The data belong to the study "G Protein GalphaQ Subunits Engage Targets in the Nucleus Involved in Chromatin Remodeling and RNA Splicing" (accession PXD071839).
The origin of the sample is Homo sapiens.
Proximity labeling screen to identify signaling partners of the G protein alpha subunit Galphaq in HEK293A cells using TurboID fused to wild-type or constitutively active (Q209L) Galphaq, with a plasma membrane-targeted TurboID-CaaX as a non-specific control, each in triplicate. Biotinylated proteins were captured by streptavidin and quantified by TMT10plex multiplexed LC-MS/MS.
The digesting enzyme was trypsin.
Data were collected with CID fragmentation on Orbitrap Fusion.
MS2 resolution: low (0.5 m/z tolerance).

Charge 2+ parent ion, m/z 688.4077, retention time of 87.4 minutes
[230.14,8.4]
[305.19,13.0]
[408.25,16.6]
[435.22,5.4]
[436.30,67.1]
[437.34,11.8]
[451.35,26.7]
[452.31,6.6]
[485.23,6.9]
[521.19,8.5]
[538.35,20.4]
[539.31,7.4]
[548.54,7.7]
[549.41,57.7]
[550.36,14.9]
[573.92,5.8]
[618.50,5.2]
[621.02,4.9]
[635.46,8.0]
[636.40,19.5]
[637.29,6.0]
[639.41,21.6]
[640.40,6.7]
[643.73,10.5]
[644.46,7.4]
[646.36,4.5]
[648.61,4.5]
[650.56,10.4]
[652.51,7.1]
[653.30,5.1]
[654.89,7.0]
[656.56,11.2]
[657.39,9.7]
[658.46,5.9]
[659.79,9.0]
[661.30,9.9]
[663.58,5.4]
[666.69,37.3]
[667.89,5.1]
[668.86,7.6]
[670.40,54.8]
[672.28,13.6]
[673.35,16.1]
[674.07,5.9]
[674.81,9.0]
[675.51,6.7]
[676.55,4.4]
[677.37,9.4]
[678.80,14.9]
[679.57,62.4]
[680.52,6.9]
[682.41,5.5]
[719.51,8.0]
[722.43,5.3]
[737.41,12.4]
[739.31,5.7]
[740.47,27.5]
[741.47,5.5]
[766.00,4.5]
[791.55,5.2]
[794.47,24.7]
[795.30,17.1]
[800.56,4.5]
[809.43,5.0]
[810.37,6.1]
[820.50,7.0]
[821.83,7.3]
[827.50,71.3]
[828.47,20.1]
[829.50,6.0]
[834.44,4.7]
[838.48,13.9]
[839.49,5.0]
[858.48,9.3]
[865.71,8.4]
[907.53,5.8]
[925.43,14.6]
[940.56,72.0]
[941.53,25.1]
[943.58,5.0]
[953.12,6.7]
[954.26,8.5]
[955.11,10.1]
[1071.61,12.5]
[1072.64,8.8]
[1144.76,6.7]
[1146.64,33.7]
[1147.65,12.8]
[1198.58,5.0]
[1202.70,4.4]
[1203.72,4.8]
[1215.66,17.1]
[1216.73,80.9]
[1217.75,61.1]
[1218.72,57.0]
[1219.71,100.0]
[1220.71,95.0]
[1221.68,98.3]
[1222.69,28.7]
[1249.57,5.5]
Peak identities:
451.35: y1
538.35: y2
639.41: y3
740.47: y4
827.50: y5
940.56: y6
436.30: b1
549.41: b2
636.40: b3
737.41: b4
838.48: b5
925.43: b6
722.43: y4-H2O
809.43: y5-H2O
618.50: b3-H2O
719.51: b4-H2O
820.50: b5-H2O
907.53: b6-H2O
408.25: a1
679.57: precursor-H2O(2+)
437.34: b1 13C
452.31: y1 13C
539.31: y2 13C
550.36: b2 13C
637.29: b3 13C
640.40: y3 13C
741.47: y4 13C
828.47: y5 13C
839.49: b5 13C
941.53: y6 13C
Matches:
1. (+304.21)-MISTTSK(+304.21): 0.99
Error: -2.1 ppm | Share of listed intensity explained: 36% | Backbone bonds with an ion: 6 of 6 | Source protein: Nucleosome-remodeling factor subunit BPTF (BPTF, Q12830) | Location: 2854-2860 | Protein's organism: Homo sapiens | Stretches of unproven order: none